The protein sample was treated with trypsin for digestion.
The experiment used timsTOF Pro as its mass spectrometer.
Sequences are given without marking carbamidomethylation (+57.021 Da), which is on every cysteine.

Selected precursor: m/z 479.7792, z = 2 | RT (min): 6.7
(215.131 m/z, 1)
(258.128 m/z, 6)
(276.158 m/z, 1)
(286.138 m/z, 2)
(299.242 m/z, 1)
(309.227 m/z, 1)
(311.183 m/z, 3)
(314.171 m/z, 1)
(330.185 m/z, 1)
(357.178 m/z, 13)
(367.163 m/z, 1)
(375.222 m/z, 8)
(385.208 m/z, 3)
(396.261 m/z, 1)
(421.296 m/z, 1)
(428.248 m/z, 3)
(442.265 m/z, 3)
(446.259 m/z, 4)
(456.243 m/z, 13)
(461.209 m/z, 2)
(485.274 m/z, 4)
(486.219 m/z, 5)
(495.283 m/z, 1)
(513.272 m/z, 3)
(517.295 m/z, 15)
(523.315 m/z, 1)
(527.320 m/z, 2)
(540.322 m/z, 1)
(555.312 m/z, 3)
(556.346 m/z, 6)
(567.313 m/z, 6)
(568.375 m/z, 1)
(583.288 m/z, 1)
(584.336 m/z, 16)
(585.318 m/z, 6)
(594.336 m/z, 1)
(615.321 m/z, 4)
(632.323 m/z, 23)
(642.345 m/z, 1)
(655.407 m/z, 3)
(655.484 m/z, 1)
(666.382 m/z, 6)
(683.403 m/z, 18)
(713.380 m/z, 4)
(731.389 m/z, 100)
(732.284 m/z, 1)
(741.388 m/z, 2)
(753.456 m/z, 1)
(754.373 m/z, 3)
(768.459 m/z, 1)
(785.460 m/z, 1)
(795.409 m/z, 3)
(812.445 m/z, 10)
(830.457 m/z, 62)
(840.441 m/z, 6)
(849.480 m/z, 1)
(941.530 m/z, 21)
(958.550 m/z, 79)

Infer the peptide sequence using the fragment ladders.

Given a precursor m/z of 479.7792 and a charge of 2+, the neutral mass equals 957.544 Da.

y series, reading in from the C-terminus, initial value water plus a proton (19.018):
y(n) 375.222: +356.204 = a stretch that the mass alone does not identify
y(n) 446.259: +71.037 = A
y(n) 517.295: +71.036 = A
y(n) 632.323: +115.028 = D
y(n) 731.389: +99.066 = V
y(n) 830.457: +99.068 = V
Last y ion to whole peptide (MH+): 128.09 = K

Starting from a proton (1.007), the b series reads from the N-terminus:
b(n) 442.265: +441.258 = a stretch that the mass alone does not identify
b(n) 584.336: +142.071 = tentatively A + A
b(n) 683.403: +99.067 = V
b(n) 812.445: +129.042 = E
Last b ion to whole peptide (MH+, less water): 128.10 = K

It matches KVVDAAVEK, which is 957.549 Da by calculation.

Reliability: near certain, 99%
Annotated peaks: {"int VDA": 286.138, "a3": 299.242, "b3-H2O": 309.227, "int VVD": 314.171, "y3": 375.222, "int VVDA": 385.208, "y4-H2O": 428.248, "b4": 442.265, "y4": 446.259, "y5": 517.295, "a6": 556.346, "b6-NH3": 567.313, "b6": 584.336, "y6": 632.323, "a7": 655.407, "b7-NH3": 666.382, "b7": 683.403, "y7-H2O": 713.380, "y7": 731.389, "b8": 812.445, "y8": 830.457, "prec": 958.550}